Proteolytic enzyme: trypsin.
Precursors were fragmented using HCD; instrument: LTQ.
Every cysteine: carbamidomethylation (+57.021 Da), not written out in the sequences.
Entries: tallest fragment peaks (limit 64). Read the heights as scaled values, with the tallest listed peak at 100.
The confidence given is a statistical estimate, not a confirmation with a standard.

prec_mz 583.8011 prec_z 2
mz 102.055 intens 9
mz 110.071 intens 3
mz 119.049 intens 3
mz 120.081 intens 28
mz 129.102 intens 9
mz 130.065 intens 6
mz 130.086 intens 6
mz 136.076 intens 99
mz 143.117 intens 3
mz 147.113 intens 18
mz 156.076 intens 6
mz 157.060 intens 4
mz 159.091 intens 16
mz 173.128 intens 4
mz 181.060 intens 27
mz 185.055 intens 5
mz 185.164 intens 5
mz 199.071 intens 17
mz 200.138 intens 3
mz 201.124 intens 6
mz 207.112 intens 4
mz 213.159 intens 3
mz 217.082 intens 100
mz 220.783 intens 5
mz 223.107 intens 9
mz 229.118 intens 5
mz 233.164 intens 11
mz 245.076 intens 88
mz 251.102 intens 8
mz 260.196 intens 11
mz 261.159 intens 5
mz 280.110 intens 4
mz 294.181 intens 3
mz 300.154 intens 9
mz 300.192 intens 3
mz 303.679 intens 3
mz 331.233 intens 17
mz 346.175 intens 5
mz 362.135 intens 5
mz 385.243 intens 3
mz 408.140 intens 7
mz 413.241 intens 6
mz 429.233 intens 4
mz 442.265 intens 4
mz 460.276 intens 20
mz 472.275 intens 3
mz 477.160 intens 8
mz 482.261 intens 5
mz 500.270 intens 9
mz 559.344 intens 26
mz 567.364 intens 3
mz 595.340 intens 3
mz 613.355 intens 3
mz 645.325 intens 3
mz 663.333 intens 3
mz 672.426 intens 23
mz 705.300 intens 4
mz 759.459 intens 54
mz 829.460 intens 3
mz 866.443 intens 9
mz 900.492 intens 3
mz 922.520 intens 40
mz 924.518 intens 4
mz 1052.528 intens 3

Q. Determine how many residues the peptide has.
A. 10 residues.

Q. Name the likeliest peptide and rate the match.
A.
- DEYSLVEALK, 99%

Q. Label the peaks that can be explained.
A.
102.055 immonium E
129.102 y_1-H2O
130.086 y_1-NH3
136.076 immonium Y
147.113 y_1
173.128 int(SL-CO)
185.164 int(LV-CO)
201.124 int(SL)
213.159 int(LV)
217.082 a_2
223.107 int(YS-CO)
229.118 int(VE)
245.076 b_2
251.102 int(YS)
260.196 y_2
300.154 int(VEA)
300.192 int(SLV)
331.233 y_3
408.140 b_3
413.241 int(LVEA)
429.233 int(SLVE)
442.265 y_4-H2O
460.276 y_4
477.160 b_4-H2O
559.344 y_5
672.426 y_6
759.459 y_7
922.520 y_8

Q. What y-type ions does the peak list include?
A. y1, y2, y3, y4, y5, y6, y7 and y8.